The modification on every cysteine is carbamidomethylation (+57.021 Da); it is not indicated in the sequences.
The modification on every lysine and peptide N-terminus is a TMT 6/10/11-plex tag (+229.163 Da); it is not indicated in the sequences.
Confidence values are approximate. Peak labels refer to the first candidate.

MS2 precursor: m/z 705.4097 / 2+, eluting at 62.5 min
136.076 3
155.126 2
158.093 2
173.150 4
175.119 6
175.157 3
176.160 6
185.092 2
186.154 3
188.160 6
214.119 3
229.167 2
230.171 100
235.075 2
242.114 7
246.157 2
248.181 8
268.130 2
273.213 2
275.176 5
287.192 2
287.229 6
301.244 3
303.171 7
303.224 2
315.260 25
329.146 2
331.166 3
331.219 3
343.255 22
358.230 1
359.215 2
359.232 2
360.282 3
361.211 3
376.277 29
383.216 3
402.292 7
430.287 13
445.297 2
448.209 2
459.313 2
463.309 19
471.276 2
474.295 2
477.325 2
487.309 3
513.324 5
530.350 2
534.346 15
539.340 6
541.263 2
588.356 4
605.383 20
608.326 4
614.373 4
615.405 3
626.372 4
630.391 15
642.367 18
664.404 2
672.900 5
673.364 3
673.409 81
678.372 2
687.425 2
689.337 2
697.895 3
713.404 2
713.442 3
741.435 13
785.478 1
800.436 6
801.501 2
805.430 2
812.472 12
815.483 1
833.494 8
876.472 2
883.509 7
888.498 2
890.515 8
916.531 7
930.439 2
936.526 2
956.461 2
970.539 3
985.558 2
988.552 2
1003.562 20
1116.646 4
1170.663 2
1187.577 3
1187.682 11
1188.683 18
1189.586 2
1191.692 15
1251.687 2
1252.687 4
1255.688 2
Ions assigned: {"tag ion": 230.171, "a1": 315.260, "b1": 343.255, "y1": 376.277, "a2": 402.292, "b2": 430.287, "y2-18": 445.297, "y2": 463.309, "b3-64": 513.324, "y3": 534.346, "y4-17": 588.356, "y4": 605.383, "b4-64": 642.367, "precursor-64^2+": 673.409, "y5-17": 687.425, "b5-64": 741.435, "b5": 805.430, "b6-64": 812.472, "y6-18": 815.483, "y6": 833.494, "b6": 876.472, "b7-64": 883.509, "y7-64": 916.531, "b8-64": 970.539, "y8-64": 1003.562}
Candidate peptides: {"ISM[Oxidation]EVAASK": "99%"}
Molecular formula: C55[13C]8H110N12[15N]2O19S | Calculated monoisotopic mass: 1408.8001 Da | Explained intensity: 61% | Backbone bonds with an ion: 7 of 8 | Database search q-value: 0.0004 | From protein: 1-acyl-sn-glycerol-3-phosphate acyltransferase gamma (Agpat3, Q9D517) | Neutral mass: 1408.805 Da | Residues the ladder does not order: E4-V5

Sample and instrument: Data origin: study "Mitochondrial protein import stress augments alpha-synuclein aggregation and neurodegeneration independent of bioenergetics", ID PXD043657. Species: Mus musculus. Sample conditions: material: spinal cord, Triton X-100 insoluble fraction; extract: 0.5% Triton X-100 insoluble fraction. Enzyme used for proteolysis: trypsin. Acquisition was done on Orbitrap Fusion Lumos.